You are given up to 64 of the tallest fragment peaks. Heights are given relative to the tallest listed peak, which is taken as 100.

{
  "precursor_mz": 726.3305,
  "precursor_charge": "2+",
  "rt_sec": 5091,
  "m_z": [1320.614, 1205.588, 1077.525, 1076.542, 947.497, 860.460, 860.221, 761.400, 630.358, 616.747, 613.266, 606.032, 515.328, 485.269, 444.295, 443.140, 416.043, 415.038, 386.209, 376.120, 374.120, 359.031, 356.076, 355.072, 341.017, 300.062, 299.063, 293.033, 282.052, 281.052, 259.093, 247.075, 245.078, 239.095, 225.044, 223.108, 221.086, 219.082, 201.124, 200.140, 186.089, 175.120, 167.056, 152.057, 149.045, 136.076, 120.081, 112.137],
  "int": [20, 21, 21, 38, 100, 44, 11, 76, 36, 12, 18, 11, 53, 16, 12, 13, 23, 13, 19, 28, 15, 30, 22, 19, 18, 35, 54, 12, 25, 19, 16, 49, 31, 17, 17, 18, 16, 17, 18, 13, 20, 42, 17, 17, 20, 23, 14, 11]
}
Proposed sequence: MDEESVMDAGVIR
How sure: 99%
Other candidates: none close
Modifications: none
Chemical formula: C58H98N16O23S2
Theoretical neutral mass: 1450.6432 Da
Matched intensity: 49%
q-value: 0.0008
Protein match: Short/branched chain specific acyl-CoA dehydrogenase, mitochondrial (acadsb, F1QFQ7)
Protein positions: 71-83
Observed mass: 1450.646 Da
Peaks accounted for:
- 175.120: y(1)
- 219.082: a(2)
- 245.078: DE internal
- 247.075: b(2)
- 259.093: EE internal
- 374.120: DEE internal
- 376.120: b(3)
- 444.295: y(4)
- 515.328: y(5)
- 630.358: y(6)
- 761.400: y(7)
- 860.460: y(8)
- 947.497: y(9)
- 1076.542: y(10)
- 1205.588: y(11)
- 1320.614: y(12)

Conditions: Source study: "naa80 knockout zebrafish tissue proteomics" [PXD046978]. The sample was taken from Danio rerio. Zebrafish carrying CRISPR knockout alleles of naa80, the actin N-terminal acetyltransferase, were used to test whether Naa80 acetylates actins in vivo. Skeletal muscle, heart and gut from wild-type, heterozygous and homozygous (two allele) adult fish were analysed by shotgun proteomics to read actin N-terminal acetylation status. Conditions of this sample: material: gut; genotype: wild type. Enzymatic digestion was performed using trypsin. MS/MS on Orbitrap Exploris 480, fragmentation by HCD.